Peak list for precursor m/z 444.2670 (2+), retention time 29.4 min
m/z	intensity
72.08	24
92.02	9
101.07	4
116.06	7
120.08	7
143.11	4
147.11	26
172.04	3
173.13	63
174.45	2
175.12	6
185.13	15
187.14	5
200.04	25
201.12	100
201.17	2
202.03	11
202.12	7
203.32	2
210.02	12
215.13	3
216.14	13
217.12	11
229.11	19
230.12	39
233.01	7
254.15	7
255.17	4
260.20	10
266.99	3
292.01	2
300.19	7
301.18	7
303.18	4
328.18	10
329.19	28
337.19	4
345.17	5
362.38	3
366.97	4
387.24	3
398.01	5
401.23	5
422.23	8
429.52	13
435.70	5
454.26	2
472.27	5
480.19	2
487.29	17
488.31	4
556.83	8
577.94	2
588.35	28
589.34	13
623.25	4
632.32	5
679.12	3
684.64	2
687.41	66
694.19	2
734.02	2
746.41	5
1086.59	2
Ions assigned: 201.12 (b2); 687.41 (y6); 173.13 (a2); 588.35 (y5); 72.08 (imm. V); 487.29 (y4); 300.19 (b3); 175.12 (y1); 401.23 (b4); 472.27 (b5); 101.07 (imm. Q); 303.18 (y2); 454.26 (b5-H2O)
Sequence: TVVTAIQR 98%
Mods: none
Chemical formula: C38H70N12O12
Calculated monoisotopic mass: 886.5236 Da
Explained intensity: 45%
Backbone bonds with an ion: 6 of 7
Species: Haloferax mediterranei
Neutral mass: 886.519 Da

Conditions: Source species: Haloferax mediterranei ATCC 33500. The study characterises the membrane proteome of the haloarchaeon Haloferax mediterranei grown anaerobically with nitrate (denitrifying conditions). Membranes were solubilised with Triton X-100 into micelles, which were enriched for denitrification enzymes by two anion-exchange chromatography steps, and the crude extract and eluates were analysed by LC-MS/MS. For digestion, trypsin was used. Fragmentation was done with CID.